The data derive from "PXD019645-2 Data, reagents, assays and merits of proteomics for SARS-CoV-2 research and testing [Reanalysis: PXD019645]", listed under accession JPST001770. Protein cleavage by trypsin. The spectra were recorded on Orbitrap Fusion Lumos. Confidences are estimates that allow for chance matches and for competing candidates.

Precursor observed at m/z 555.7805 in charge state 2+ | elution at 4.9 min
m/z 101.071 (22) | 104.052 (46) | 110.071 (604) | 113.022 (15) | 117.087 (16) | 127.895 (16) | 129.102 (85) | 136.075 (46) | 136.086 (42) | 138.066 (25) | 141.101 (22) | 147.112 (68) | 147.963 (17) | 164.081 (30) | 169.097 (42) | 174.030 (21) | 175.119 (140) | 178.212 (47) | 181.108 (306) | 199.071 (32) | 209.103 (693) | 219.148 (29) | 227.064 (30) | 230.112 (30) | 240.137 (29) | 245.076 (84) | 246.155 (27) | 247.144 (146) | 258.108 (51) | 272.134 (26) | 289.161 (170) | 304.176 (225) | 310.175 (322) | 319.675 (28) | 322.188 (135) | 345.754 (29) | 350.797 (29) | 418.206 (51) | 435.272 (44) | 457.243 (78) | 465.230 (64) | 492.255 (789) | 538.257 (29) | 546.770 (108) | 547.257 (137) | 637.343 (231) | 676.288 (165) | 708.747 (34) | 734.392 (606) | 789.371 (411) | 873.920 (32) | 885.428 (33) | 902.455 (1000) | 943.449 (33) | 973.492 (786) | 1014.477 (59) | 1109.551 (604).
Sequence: HALLEEENR
Est. probability: 99%
Other possibilities: n/a
Modifications: none
Monoisotopic mass: 1109.5465 Da
Precursor error: -0.1 ppm
Matched intensity: 54%
Backbone bonds with an ion: 7 of 8
Measured neutral mass: 1109.546 Da
Explained peaks: 110.071 is H immonium, 175.119 is y1, 181.108 is a2, 209.103 is b2, 272.134 is y2-NH3, 289.161 is y2, 304.176 is b3-H2O, 322.188 is b3, 418.206 is y3, 435.272 is b4, 546.770 is parent-H2O^2, 676.288 is y5, 789.371 is y6, 885.428 is y7-NH3, 902.455 is y7, 973.492 is y8